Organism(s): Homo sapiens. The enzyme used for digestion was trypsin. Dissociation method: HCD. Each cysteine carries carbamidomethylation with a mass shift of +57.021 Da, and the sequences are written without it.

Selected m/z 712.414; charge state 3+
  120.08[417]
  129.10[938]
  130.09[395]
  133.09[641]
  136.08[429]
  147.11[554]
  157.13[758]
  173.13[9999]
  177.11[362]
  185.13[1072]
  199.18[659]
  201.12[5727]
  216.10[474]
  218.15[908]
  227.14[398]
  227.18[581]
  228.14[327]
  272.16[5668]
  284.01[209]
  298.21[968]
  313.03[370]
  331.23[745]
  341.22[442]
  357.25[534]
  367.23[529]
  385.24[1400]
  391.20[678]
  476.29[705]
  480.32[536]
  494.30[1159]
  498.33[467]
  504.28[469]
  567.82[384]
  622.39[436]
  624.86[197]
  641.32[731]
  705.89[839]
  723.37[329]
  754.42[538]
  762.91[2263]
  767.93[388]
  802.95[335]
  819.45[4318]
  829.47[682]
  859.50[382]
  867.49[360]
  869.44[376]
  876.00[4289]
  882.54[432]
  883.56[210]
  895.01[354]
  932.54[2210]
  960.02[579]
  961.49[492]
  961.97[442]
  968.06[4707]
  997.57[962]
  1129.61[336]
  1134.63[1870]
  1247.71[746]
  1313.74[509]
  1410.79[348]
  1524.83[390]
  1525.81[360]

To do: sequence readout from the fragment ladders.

The precursor has m/z 712.414 and charge 3+, which gives a neutral mass of 2134.220 Da.

y series, read from the C-terminus, starting from water plus a proton (19.018):
y1 147.11: +128.09 = K
y2 218.15: +71.04 = A
y3 331.23: +113.08 = L/I
y4 494.30: +163.07 = Y
y5 622.39: +128.09 = K
y7 882.54: +260.15 = tentatively F + L/I, order unknown
y8 997.57: +115.03 = D
y9 1134.63: +137.06 = H
y10 1247.71: +113.08 = L/I
y11 1410.79: +163.08 = Y
y12 1524.83: +114.04 = N
From the final y ion to the whole peptide (MH+): 610.40 = residues left unassigned

b ladder, starting at 1.007 for a proton, read from the N-terminus:
b2 201.12: +200.11 = tentatively L/I + S, or T + V, order unknown
b3 272.16: +71.04 = A
b4 385.24: +113.08 = L/I
b5 498.33: +113.09 = L/I

b 498.33 plus y 1524.83 differs from the neutral mass plus two protons by 113.07 = L/I

What the steps support is [200.11]ALLLNYLHD[260.15]KYLAK; they leave the rest open. Leu and Ile weigh the same, so both are written L.

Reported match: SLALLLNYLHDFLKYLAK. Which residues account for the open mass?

200.11: SL, 200.116 by calculation
260.15: FL, 260.152 by calculation
Calculated mass 2134.219 Da; observed 2134.220 Da.

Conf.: 99%
Explained peaks: 120.08 = imm(F), 129.10 = y1-H2O, 130.09 = y1-NH3, 136.08 = imm(Y), 147.11 = y1, 157.13 = int(LA-CO), 173.13 = a2, 185.13 = int(LA), 199.18 = int(LL-CO), 201.12 = b2, 218.15 = y2, 227.18 = int(LL), 228.14 = int(LN), 272.16 = b3, 298.21 = int(LAL), 331.23 = y3, 341.22 = int(LLN), 357.25 = a4, 367.23 = b4-H2O, 385.24 = b4, 391.20 = int(LNY), 476.29 = y4-H2O, 480.32 = b5-H2O, 494.30 = y4, 498.33 = b5, 504.28 = int(LLNY), 567.82 = y9 2+, 622.39 = y5, 705.89 = y11 2+, 762.91 = y12 2+, 819.45 = y13 2+, 867.49 = y14-NH3 2+, 876.00 = y14 2+, 882.54 = y7, 932.54 = y15 2+, 968.06 = y16 2+, 997.57 = y8, 1134.63 = y9, 1247.71 = y10, 1410.79 = y11, 1524.83 = y12